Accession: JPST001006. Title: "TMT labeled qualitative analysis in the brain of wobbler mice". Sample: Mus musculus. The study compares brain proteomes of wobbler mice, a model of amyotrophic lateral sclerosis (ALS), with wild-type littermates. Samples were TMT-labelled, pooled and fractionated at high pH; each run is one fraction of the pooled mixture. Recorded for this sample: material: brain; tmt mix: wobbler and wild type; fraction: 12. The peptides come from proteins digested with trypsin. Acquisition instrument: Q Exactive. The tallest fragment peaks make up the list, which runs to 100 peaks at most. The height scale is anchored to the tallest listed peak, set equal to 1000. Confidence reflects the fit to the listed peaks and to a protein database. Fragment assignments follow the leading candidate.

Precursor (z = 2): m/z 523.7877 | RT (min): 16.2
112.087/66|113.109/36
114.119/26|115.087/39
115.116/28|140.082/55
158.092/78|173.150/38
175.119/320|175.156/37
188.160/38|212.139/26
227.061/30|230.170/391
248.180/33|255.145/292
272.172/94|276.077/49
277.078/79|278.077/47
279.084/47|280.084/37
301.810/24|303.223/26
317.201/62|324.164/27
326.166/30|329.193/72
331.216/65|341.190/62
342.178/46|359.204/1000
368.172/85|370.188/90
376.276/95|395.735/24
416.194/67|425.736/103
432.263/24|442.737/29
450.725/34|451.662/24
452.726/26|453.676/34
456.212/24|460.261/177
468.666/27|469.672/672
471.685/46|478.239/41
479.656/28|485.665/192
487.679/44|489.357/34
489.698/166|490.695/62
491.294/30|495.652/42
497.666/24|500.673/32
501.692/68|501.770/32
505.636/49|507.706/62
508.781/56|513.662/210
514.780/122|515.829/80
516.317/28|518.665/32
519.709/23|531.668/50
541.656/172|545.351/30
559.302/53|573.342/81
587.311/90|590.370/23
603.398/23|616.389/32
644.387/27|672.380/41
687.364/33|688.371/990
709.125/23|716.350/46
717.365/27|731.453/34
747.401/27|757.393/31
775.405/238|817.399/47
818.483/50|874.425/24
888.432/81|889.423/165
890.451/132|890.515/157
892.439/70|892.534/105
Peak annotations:
* 359.20 = y3
* 688.37 = b4
* 230.17 = tag ion
* 175.12 = y1
* 255.15 = y2-NH3
* 775.41 = b5
* 460.26 = b2
* 514.78 = precursor-H2O(2+)
* 272.17 = y2
* 587.31 = y5
* 573.34 = b3
* 158.09 = y1-NH3
* 112.09 = imm. R-NH3
* 331.22 = b1
* 341.19 = y3-H2O
* 716.35 = y6
* 342.18 = y3-NH3
* 757.39 = b5-H2O
* 545.35 = a3
* 303.22 = a1
* 432.26 = a2
Likeliest peptide: [TMT6plex]-TELDSPR [high, 99%]
Modifications: a TMT 6/10/11-plex tag on the N-terminus
Chemical formula: C41[13C]4H76N11[15N]O16
Monoisotopic mass: 1045.5607 Da
Matched intensity: 46%
Backbone bonds with an ion: 6 of 6
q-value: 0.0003
Observed mass: 1045.561 Da